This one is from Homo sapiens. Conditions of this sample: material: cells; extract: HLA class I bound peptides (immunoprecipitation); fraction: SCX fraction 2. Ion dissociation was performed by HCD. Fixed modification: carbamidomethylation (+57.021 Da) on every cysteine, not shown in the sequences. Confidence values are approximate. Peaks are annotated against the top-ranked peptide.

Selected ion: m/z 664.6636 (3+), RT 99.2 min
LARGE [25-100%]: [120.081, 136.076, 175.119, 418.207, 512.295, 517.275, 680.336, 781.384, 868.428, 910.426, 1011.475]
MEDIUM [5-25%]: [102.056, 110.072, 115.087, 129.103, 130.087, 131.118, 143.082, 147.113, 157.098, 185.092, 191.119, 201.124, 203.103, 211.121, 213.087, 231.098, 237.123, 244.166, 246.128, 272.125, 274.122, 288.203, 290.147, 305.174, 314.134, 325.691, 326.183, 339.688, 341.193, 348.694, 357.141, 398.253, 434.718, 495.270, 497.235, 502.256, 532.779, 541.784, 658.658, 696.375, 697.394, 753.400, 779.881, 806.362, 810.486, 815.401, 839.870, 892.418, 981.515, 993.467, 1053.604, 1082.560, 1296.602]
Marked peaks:
102.06: imm E
136.08: imm Y
157.10: PS-CO internal
175.12: y1
185.09: PS internal
191.12: b4-NH3++
203.10: TE-CO internal
211.12: b2-NH3
213.09: TE-H2O internal
231.10: TE internal
290.15: y2
305.17: b6++
339.69: b7-H2O++
348.69: b7++
357.14: PSGN(deam) internal
398.25: b4
418.21: y3
434.72: b9++
495.27: b5-NH3
497.24: y8-H2O++
512.30: b5
517.28: y4
532.78: b11-H2O++
541.78: b11++
658.66: prec-H2O+++
680.34: y5
696.38: b7
753.40: b8
781.38: y6
868.43: b9
892.42: y7-H2O
910.43: y7
981.52: b10
993.47: y8-H2O
1011.48: y8
1082.56: b11
1296.60: y11
Matches:
#1 ARVANPSGN(deam)LTETYVQDR (prob. 99%)
Monoisotopic mass: 1990.9708 Da
Matched intensity: 71%
Source protein: Filamin-A (FLNA, P21333)
Order not shown by the fragments: A1-A4